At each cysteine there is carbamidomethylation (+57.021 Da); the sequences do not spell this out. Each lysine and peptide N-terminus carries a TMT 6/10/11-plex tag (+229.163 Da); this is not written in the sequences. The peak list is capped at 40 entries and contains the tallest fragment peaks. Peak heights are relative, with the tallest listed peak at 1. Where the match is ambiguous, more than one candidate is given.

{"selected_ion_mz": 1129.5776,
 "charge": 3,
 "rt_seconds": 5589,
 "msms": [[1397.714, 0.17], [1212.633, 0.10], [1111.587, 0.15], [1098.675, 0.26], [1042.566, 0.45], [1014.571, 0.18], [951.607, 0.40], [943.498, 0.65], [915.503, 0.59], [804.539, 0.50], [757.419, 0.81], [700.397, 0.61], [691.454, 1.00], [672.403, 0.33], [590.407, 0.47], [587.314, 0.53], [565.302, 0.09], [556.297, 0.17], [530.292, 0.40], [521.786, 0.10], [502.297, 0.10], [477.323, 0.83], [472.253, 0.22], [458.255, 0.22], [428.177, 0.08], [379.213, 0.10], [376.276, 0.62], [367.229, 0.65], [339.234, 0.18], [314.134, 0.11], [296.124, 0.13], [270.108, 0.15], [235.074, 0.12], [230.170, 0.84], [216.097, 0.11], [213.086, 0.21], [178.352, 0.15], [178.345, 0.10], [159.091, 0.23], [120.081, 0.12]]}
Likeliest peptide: HYGIGWVSM[Oxidation]ANAGPDTNGSQFFITLTK, 80% / HYGIGWVSMANAGP[Oxidation]DTNGSQFFITLTK, 15%
Fragment ions (first sequence): 120.081 = immonium F, 159.091 = immonium W, 213.086 = PD internal, 216.097 = TN internal, 230.170 = tag ion, 235.074 = SM[Oxidation] internal, 270.108 = GPD internal, 296.124 = PDT-H2O internal, 314.134 = PDT internal, 339.234 = a1, 367.229 = b1, 376.276 = y1, 379.213 = b5^2, 428.177 = PDTN internal, 472.253 = b6^2, 477.323 = y2, 502.297 = a2, 521.786 = b7^2, 530.292 = b2, 556.297 = b8-H2O^2, 565.302 = b8^2, 587.314 = b3, 590.407 = y3, 672.403 = a4, 691.454 = y4, 700.397 = b4, 757.419 = b5, 804.539 = y5, 915.503 = a6, 943.498 = b6, 951.607 = y6, 1014.571 = a7, 1042.566 = b7, 1098.675 = y7, 1111.587 = b8-H2O, 1212.633 = b9-CH4SO, 1397.714 = b11-CH4SO

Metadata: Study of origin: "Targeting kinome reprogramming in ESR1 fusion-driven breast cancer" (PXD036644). The study covers Homo sapiens and Mus musculus. Digestion enzyme: trypsin. MS/MS on LTQ Orbitrap, fragmentation by HCD.